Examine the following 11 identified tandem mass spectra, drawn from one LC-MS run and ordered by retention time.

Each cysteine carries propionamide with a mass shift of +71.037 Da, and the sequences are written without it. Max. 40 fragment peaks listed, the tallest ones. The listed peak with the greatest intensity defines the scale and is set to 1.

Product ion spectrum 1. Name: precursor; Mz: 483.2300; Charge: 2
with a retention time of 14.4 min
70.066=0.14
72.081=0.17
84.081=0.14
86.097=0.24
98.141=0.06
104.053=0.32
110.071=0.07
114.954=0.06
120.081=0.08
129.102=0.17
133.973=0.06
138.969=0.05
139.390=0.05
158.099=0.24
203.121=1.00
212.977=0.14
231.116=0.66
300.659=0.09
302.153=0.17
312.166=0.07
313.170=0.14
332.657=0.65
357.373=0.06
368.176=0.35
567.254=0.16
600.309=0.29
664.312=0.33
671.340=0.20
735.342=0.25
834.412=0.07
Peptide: MVAPSM[Oxidation]ASR, 0.98
Intensity explained: 72% | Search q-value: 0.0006
Identified fragments:
m/z 70.066: imm. P
m/z 72.081: imm. V
m/z 104.053: imm. M
m/z 203.121: a2
m/z 231.116: b2
m/z 300.659: y6-CH4SO^2
m/z 302.153: b3
m/z 332.657: y6^2
m/z 368.176: y7^2
m/z 567.254: y5
m/z 600.309: y6-CH4SO
m/z 664.312: y6
m/z 735.342: y7
m/z 834.412: y8

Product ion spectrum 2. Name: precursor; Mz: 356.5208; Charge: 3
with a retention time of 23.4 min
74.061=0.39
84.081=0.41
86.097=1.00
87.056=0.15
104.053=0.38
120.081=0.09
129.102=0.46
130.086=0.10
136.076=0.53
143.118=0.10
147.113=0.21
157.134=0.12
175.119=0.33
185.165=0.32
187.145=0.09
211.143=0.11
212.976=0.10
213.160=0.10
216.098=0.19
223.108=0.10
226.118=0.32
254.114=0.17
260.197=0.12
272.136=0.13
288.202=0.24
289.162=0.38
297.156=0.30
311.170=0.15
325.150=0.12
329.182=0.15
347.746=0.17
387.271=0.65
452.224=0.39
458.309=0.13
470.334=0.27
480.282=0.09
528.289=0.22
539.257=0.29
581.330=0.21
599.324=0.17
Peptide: NTIVTSYNR, 0.99
Intensity explained: 41% | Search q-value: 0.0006
Identified fragments:
m/z 74.061: imm. T
m/z 86.097: imm. L/I
m/z 87.056: a1
m/z 136.076: imm. Y
m/z 175.119: y1
m/z 216.098: b2
m/z 272.136: y2-NH3
m/z 289.162: y2
m/z 311.170: b3-H2O
m/z 329.182: b3
m/z 452.224: y3
m/z 539.257: y4

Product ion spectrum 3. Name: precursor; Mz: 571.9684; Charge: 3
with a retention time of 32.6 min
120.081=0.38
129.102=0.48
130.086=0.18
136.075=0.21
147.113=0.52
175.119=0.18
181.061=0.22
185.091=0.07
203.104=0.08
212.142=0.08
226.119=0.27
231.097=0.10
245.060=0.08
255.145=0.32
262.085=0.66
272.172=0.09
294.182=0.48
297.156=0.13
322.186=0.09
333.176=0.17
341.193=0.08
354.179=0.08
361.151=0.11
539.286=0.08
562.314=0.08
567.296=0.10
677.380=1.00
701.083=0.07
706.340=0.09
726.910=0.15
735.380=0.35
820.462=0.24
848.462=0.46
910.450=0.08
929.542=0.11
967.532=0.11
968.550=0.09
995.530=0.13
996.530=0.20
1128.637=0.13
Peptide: NM[Oxidation]VPQQALVVREGEK, 0.90
Intensity explained: 45% | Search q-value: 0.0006
Identified fragments:
m/z 129.102: y1-H2O
m/z 130.086: y1-NH3
m/z 147.113: y1
m/z 245.060: b2-NH3
m/z 262.085: b2
m/z 297.156: b3-CH4SO
m/z 333.176: y3
m/z 354.179: internal-PQQ
m/z 361.151: b3
m/z 677.380: y12^2
m/z 726.910: y13^2
m/z 929.542: y8
m/z 1128.637: y10

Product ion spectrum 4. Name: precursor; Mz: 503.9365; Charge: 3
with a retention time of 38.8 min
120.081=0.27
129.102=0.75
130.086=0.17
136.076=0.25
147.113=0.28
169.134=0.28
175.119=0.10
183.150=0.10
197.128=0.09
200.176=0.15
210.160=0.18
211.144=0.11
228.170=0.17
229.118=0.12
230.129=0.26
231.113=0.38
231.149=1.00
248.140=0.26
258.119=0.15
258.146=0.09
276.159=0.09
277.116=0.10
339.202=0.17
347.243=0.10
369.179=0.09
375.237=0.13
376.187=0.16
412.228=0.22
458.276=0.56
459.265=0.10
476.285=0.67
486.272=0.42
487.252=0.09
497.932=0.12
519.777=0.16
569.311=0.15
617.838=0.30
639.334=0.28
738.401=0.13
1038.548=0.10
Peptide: QFPVGDKVYTVEK, 0.99
Intensity explained: 39% | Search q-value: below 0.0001
Identified fragments:
m/z 120.081: imm. F
m/z 129.102: y1-H2O
m/z 130.086: y1-NH3
m/z 136.076: imm. Y
m/z 147.113: y1
m/z 230.129: y4-NH3^2
m/z 248.140: a2
m/z 258.146: y2-H2O
m/z 276.159: y2
m/z 369.179: internal-PVGD
m/z 412.228: y11^3
m/z 497.932: precursor-H2O^3
m/z 519.777: y9^2
m/z 569.311: y10^2
m/z 639.334: y5
m/z 738.401: y6
m/z 1038.548: y9

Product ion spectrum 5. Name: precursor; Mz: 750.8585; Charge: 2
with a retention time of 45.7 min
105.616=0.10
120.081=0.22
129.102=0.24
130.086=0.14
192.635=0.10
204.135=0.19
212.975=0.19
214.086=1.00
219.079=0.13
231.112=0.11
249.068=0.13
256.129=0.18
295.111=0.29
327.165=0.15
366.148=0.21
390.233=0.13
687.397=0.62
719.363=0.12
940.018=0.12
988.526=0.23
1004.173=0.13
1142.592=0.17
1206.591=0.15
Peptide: FM[Oxidation]AM[Oxidation]SDVPSLSVGK, 0.90
Intensity explained: 53% | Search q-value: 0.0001
Identified fragments:
m/z 120.081: imm. F
m/z 129.102: y1-H2O
m/z 130.086: y1-NH3
m/z 204.135: y2
m/z 219.079: internal-M[Oxidation]A
m/z 231.112: b2-CH4SO
m/z 295.111: b2
m/z 366.148: b3
m/z 390.233: y4
m/z 687.397: y7
m/z 988.526: y10
m/z 1206.591: y12

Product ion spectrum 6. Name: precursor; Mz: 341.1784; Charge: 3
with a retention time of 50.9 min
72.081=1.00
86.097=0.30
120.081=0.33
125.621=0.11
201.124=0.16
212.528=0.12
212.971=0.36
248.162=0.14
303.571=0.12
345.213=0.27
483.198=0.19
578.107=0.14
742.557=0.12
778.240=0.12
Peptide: DIDSFVPTK, 0.90
Intensity explained: 63% | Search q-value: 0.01
Identified fragments:
m/z 72.081: imm. V
m/z 86.097: imm. L/I
m/z 120.081: imm. F
m/z 201.124: a2
m/z 248.162: y2
m/z 345.213: y3

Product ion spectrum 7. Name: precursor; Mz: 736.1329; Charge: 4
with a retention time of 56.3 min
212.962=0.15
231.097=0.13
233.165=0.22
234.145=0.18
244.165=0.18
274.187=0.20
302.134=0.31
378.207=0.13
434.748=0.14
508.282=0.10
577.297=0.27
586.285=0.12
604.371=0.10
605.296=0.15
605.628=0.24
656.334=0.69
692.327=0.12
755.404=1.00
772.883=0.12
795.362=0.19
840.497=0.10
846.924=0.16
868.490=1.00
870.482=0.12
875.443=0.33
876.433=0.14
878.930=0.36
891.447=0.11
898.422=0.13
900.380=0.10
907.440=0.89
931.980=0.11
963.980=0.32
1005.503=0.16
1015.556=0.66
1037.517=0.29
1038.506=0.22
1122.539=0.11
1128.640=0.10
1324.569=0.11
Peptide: RLAAEDVIFIGPDTHAIQAM[Oxidation]GDKIESK, 0.90
Intensity explained: 72% | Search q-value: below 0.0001
Identified fragments:
m/z 234.145: y2
m/z 378.207: b7^2
m/z 434.748: b8^2
m/z 508.282: b9^2
m/z 586.285: y16^3
m/z 604.371: y5
m/z 605.296: y17^3
m/z 605.628: y17^3 13C
m/z 656.334: b6
m/z 755.404: b7
m/z 772.883: y14^2
m/z 840.497: a8
m/z 868.490: b8
m/z 875.443: y17-CH4SO^2
m/z 878.930: y16^2
m/z 891.447: y25^3
m/z 907.440: y17^2
m/z 931.980: y18-CH4SO^2
m/z 963.980: y18^2
m/z 1015.556: b9
m/z 1037.517: y19^2
m/z 1122.539: y10
m/z 1128.640: b10

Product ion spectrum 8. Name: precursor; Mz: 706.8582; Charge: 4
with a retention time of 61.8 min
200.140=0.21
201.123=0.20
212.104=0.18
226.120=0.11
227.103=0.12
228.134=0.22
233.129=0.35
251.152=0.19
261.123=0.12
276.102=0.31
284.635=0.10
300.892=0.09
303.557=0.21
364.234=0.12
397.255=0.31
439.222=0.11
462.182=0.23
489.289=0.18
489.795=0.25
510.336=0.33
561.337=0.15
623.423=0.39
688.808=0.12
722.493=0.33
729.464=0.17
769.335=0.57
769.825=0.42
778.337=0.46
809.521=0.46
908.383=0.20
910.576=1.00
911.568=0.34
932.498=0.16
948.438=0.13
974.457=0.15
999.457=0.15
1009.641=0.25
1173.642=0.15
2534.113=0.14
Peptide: M[Oxidation]QWQNVEHVGDQSPYVTSVILHIK, 0.90
Intensity explained: 68% | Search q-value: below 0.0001
Identified fragments:
m/z 201.123: internal-VT
m/z 212.104: b2-CH4SO
m/z 233.129: internal-PY-CO
m/z 251.152: internal-LH
m/z 261.123: internal-PY
m/z 276.102: b2
m/z 364.234: internal-ILH
m/z 397.255: y3
m/z 462.182: b3
m/z 510.336: y4
m/z 623.423: y5
m/z 722.493: y6
m/z 769.335: b13-H2O^2
m/z 769.825: b13-NH3^2
m/z 778.337: b13^2
m/z 809.521: y7
m/z 908.383: b15^2
m/z 910.576: y8
m/z 999.457: b17-H2O^2
m/z 1009.641: y9

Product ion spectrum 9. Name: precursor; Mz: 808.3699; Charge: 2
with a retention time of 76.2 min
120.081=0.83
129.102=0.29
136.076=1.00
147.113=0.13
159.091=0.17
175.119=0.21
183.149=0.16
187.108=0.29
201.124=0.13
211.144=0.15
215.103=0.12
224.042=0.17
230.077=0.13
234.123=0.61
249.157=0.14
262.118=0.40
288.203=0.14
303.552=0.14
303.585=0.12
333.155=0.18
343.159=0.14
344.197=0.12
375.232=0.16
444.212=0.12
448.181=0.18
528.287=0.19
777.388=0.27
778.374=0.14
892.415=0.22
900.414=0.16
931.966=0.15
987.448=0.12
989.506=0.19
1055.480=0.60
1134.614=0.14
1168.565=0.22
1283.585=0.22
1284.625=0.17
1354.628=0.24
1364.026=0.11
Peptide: NFADIYDSWESIR, 0.99
Intensity explained: 61% | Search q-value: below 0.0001
Identified fragments:
m/z 120.081: imm. F
m/z 136.076: imm. Y
m/z 159.091: imm. W
m/z 175.119: y1
m/z 201.124: internal-SI
m/z 234.123: a2
m/z 262.118: b2
m/z 288.203: y2
m/z 333.155: b3
m/z 375.232: y3
m/z 448.181: b4
m/z 777.388: y6
m/z 892.415: y7
m/z 1055.480: y8
m/z 1168.565: y9
m/z 1283.585: y10
m/z 1354.628: y11

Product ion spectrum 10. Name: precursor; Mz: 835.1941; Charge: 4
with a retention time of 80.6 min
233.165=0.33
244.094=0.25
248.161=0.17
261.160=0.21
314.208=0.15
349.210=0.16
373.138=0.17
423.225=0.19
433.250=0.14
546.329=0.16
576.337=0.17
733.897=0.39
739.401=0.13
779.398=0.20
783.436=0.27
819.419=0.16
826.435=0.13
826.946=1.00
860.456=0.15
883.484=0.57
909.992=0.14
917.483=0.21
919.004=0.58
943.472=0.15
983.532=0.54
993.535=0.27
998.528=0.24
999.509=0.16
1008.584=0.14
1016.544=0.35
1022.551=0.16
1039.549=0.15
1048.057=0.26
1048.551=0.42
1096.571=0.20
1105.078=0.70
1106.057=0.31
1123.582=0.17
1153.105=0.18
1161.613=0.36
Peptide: FLTALAQDGVINEEAISVTELDRIYGGLTTK, 0.99
Intensity explained: 83% | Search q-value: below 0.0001
Identified fragments:
m/z 233.165: a2
m/z 244.094: internal-QD
m/z 248.161: y2
m/z 261.160: b2
m/z 349.210: y3
m/z 373.138: internal-NEE
m/z 433.250: b4
m/z 546.329: b5
m/z 576.337: y6
m/z 733.897: y13^2
m/z 739.401: y7
m/z 783.436: y14^2
m/z 826.946: y15^2
m/z 860.456: b8
m/z 883.484: y16^2
m/z 909.992: y17-H2O^2
m/z 917.483: b9
m/z 919.004: y17^2
m/z 983.532: y18^2
m/z 998.528: b10-H2O
m/z 999.509: b10-NH3
m/z 1008.584: y9
m/z 1016.544: b10
m/z 1039.549: y19-NH3^2
m/z 1048.057: y19^2
m/z 1048.551: y19^2 13C
m/z 1096.571: y20-NH3^2
m/z 1105.078: y20^2
m/z 1153.105: y21-NH3^2
m/z 1161.613: y21^2

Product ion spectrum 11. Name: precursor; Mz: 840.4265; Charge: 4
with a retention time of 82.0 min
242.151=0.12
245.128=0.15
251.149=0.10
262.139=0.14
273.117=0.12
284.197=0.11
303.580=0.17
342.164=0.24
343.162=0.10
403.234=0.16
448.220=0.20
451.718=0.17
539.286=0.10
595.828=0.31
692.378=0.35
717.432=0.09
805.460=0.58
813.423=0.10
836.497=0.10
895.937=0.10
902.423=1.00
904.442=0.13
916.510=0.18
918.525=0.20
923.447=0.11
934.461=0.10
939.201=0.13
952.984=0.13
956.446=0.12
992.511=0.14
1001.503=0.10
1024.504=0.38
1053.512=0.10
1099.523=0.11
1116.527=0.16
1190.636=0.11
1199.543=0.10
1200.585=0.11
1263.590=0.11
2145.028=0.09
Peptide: LHGGVDILISNAAVSPFFGSLM[Oxidation]DVPEEVWDK, 0.90
Intensity explained: 58% | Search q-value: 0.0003
Identified fragments:
m/z 242.151: internal-AAV
m/z 245.128: internal-PF
m/z 251.149: b2
m/z 262.139: y2
m/z 273.117: internal-SNA
m/z 403.234: b8^2
m/z 448.220: y3
m/z 451.718: y7^2
m/z 595.828: b12^2
m/z 692.378: b7
m/z 805.460: b8
m/z 902.423: y7
m/z 918.525: b9
m/z 956.446: y16^2
m/z 1001.503: y8
m/z 1116.527: y9
m/z 1190.636: b12

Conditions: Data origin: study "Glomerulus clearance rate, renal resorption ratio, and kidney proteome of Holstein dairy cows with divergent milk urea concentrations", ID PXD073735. Source species: Bos taurus. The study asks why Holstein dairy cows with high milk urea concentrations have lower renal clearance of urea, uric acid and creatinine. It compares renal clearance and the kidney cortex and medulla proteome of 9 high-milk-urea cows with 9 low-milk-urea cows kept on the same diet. Conditions of this sample: strain: German Holstein; material: kidney cortex and medulla; medium: total mixed ration, 15% crude protein. Proteins were digested with trypsin. Measurements were performed with Q Exactive HF as the instrument.